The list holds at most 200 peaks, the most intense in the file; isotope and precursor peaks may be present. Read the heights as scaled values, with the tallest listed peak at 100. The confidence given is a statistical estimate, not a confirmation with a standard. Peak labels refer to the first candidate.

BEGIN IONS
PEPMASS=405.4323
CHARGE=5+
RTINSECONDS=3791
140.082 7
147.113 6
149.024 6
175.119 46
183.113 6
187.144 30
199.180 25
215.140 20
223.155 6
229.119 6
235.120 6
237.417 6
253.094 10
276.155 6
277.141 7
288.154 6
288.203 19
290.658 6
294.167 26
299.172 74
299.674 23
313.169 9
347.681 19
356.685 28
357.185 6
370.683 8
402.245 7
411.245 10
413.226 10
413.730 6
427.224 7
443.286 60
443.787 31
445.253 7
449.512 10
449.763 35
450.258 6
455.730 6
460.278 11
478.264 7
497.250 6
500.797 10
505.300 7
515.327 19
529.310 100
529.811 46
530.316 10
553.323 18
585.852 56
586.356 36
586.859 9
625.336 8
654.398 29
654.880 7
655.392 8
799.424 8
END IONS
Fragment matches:
  175.119 y1
  187.144 int(TL-CO)
  215.140 int(TL)
  229.119 b2
  235.120 int(PH)
  253.094 int(DH)
  288.203 y2
  294.167 int(HR)
  402.245 y3
  427.224 b7^2
  443.286 y7^2
  443.787 y7^2 iso1
  445.253 int(PPHI)
  500.797 y8^2
  515.327 y4
  529.310 y9^2
  529.811 y9^2 iso1
  530.316 y9^2 iso2
  553.323 y14^3
  585.852 y10^2
  586.356 y10^2 iso1
  586.859 y10^2 iso2
  654.398 y5-NH3
Match: LDHRPPHIGDTLRLNLR, secure
Modified residues: none
Molecular formula: C88H147N31O24
Calculated monoisotopic mass: 2022.1235 Da
Precursor mass error: +0.8 ppm
Backbone bonds with an ion: 10 of 16
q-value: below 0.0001
Protein match: C4a anaphylatoxin (LOC100059239, A0A9L0R7H5)
Position in protein: 477-493
Observed mass: 2022.125 Da

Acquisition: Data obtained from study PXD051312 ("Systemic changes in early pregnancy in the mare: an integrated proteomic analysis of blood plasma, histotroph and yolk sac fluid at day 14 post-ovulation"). Organism: Equus caballus. Digestion enzyme: trypsin. Fragmentation type: HCD.